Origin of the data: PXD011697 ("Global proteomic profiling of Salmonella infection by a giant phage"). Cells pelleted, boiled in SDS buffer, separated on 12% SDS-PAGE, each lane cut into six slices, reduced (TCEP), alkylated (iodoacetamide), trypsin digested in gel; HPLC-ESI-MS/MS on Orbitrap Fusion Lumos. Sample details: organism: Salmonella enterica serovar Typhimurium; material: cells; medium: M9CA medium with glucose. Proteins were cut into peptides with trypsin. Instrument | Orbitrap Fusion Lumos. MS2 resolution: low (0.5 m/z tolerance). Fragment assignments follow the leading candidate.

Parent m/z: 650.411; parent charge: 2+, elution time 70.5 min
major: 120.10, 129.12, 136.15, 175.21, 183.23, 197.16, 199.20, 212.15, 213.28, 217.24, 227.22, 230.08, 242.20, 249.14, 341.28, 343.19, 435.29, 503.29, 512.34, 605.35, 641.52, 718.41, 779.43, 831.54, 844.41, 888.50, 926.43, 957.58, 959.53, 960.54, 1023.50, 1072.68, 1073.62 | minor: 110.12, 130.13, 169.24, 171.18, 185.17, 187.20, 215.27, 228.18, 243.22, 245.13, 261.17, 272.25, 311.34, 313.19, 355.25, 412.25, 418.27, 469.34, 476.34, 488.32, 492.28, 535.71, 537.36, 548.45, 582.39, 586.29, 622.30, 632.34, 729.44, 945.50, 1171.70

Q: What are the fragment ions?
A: 175.21 (y1 +R), 435.29 (y3 +PY), 548.45 (y4 +L), 605.35 (y5 +G), 718.41 (y6 +L), 831.54 (y7 +L), 959.53 (y8 +Q), 1072.68 (y9 +L), 1171.70 (y10 +V), 228.18 (b2 +KV), 341.28 (b3 +L), 469.34 (b4 +Q), 582.39 (b5 +L), 418.27 (y3-NH3), 313.19 (a3), 641.52 (precursor-H2O 2+), 136.15 (immonium Y), 1073.62 (y9 iso1)

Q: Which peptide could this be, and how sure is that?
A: KVLQLLGLPYR
P(correct): 99%

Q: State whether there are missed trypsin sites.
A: 1, located after K1.

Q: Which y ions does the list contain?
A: y1, y3, y4, y5, y6, y7, y8, y9 and y10.

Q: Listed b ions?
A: b2, b3, b4 and b5.